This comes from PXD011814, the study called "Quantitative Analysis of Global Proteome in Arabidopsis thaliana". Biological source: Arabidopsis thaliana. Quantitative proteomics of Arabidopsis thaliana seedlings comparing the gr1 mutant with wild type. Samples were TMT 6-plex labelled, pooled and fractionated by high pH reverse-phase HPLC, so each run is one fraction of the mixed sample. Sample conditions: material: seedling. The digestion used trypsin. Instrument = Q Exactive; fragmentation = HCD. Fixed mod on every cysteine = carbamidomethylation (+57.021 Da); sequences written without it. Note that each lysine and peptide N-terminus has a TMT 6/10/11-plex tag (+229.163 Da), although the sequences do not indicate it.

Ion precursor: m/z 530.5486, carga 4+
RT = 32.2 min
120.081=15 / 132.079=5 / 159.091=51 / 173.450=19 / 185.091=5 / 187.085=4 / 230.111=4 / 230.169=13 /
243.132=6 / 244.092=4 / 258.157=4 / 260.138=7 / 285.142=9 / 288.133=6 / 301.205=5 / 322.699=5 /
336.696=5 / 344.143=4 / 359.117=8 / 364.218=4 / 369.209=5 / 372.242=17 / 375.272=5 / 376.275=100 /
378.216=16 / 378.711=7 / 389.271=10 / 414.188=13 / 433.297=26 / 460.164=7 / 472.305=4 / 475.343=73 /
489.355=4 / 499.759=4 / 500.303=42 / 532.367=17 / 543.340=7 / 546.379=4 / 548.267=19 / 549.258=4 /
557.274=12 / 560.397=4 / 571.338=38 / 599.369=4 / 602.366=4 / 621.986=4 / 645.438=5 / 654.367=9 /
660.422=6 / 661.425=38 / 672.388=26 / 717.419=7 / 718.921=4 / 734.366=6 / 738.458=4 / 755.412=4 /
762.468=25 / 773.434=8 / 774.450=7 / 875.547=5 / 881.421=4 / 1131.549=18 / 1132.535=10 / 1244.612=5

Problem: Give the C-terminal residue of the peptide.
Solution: Lysine (K).

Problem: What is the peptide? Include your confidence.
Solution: AAQATTQDDLLTWVK
Conf.: almost certain
Competing matches: none

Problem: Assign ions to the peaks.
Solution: 376.275 y1, 475.343 y2, 159.091 imm(W), 500.303 b3, 661.425 y3, 571.338 b4, 672.388 b5, 762.468 y4, 1131.549 b9, 372.242 b2, 230.169 whole tag, 654.367 b5-18, 359.117 internal-QDD, 773.434 b6, 543.340 y7-18^2, 460.164 internal-TQDD, 260.138 internal-TW-28, 288.133 internal-TW, 322.699 y3-17^2, 875.547 y5, 1244.612 b10, 301.205 b1, 230.111 internal-TQ, 755.412 b6-18, 472.305 a3, 344.143 internal-DDL, 244.092 internal-QD

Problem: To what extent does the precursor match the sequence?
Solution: Theoretical m/z 530.5504; mass error -3.5 ppm.